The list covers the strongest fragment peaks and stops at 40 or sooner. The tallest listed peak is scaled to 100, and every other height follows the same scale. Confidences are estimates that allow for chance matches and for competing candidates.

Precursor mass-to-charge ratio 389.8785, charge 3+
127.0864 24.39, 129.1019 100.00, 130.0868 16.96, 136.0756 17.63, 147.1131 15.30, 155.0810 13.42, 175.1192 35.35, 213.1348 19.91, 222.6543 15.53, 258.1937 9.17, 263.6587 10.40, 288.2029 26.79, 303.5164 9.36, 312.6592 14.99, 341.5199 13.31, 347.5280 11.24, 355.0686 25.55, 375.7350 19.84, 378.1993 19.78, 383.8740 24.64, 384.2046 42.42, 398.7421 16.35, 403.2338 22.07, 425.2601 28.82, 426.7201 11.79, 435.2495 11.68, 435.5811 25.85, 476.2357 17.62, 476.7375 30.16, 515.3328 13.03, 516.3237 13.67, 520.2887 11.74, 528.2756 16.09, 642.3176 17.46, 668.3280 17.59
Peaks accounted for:
175.12	y1
288.20	y2
425.26	y3
213.13	y3(2+)
263.66	y4(2+)
528.28	b4
642.32	b5
127.09	b2-NH3(2+)
312.66	b5-H2O(2+)
383.87	parent-H2O(3+)
384.20	parent-NH3(3+)
Match: LREENTHLR [98%]
Cleavages seen: 5 of 8
Protein match: Mitotic spindle assembly checkpoint protein MAD1 (MAD1L1, Q80YF0)
Residues whose order the peaks leave open: L1-E4

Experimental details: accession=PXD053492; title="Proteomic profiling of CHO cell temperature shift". Species: Cricetulus griseus. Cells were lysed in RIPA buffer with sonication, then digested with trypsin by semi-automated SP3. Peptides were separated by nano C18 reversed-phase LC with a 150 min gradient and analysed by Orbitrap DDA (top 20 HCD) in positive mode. Sample conditions: strain: CHO-K1 (monoclonal antibody producing); material: cells; medium: SFM-II; treatment: temperature shift to 31 °C. The protease here was trypsin. Acquisition: HCD on Orbitrap Eclipse.